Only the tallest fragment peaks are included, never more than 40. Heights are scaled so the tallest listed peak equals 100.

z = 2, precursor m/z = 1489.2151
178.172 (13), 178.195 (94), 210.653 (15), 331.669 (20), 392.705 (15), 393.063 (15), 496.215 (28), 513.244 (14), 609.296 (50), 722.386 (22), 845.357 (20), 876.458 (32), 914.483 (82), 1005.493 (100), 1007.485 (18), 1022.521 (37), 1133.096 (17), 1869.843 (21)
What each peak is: 609.296: b5-NH3; 496.215: b4-NH3; 722.386: b6-NH3; 1869.843: y15; 845.357: y7; 513.244: b4
Shortlist:
#1 QQQQLLIQQQQQQQQQQTQQNHMS - 0.60
#2 something unlisted - 0.40
Precursor neutral mass: 2976.416 Da

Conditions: The sample derives from Homo sapiens. Sample details: material: retinal pigment epithelium, organelle-enriched fraction; clinical group: no AMD (Minnesota Grading System stage 1). Digest: trypsin. Acquisition was done on Orbitrap Fusion Lumos.